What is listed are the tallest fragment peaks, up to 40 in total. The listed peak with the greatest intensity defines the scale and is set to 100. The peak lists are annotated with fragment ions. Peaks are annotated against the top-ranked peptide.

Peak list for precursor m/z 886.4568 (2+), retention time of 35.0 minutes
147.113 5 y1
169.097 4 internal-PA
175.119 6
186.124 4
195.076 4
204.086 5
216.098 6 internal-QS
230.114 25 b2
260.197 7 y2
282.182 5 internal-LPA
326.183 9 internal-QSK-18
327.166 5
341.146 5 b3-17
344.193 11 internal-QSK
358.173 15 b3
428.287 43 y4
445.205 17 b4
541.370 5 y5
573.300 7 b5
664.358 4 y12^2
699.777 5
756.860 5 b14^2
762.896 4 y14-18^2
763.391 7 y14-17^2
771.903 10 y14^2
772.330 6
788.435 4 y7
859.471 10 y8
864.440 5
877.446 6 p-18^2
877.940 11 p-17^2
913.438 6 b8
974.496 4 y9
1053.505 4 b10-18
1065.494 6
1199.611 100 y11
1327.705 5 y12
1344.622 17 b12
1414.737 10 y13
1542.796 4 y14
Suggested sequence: TQQSKPQDASC(cam)LPALK (very high, 99%)
Mods: carbamidomethylation on C11; Cleavages seen: 11 of 15; Observed mass: 1770.899 Da; Order taken from the database: T1-Q2, P6-Q7, S10-C11, P13-A14

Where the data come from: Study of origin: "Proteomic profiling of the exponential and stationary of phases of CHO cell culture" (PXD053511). The specimen is from Cricetulus griseus. Sample details: strain: CHO-K1GS (non-antibody producing); material: cell pellet; medium: CD FortiCHO with 4 mM L-glutamine; treatment: cycloheximide before harvest; dose: 100 µg/ml for 5 min; time: 96 h (exponential phase). The peptides come from proteins digested with trypsin. Acquired on Orbitrap Eclipse with HCD.